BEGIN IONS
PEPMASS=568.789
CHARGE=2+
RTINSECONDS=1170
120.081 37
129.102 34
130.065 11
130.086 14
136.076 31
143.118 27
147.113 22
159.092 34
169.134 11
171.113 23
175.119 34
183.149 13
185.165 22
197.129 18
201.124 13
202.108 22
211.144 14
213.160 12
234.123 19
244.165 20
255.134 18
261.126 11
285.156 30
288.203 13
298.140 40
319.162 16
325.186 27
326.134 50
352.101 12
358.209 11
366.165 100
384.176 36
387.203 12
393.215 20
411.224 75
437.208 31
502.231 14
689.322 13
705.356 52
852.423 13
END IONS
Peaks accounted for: 147.11: y1 +K, 319.16: y3 +N[Deamidated]G, 705.36: y7, 852.42: y8 +F, 171.11: b2 +VA, 285.16: b3 +N, 129.10: y1-H2O, 130.09: y1-NH3, 143.12: a2, 387.20: PFAA internal, 502.23: PFAAN[Deamidated] internal, 120.08: imm(F)
Rank 1: VANFPFAAN[Deamidated]GK (good)
Mods: deamidation on N9; Elemental formula: C53H77N13O15; Theoretical neutral mass: 1135.5662 Da; Bonds covered: 5 of 10; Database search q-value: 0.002; Measured neutral mass: 1135.563 Da; Residues whose order the peaks leave open: V1-A2, P5-A8, N9-G10

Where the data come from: Digest: trypsin. Acquisition details: instrument Q Exactive HF, fragmentation HCD.